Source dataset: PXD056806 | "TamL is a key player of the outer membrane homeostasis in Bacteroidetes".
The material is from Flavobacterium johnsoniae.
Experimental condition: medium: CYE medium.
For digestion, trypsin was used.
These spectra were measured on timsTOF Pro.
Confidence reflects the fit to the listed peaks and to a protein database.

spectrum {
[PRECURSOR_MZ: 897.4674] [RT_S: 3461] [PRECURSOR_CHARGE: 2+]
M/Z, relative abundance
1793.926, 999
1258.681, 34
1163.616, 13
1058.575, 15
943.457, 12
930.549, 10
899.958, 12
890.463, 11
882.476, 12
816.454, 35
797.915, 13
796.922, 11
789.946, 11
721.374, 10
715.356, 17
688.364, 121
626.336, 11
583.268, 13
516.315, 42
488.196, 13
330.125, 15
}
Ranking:
* SLTYAAQ[Deamidated]ELKGDELVR	70%
* SLTYAAQELKGDELVR as its M+1 isotope	10%
* something else	20%
Neutral mass: 1792.920 Da
Peak identities for the first candidate:
mz,ion
516.32,y4
688.36,y6
816.45,y7
1058.58,y9
1258.68,y11
1163.62,b11
1793.93,p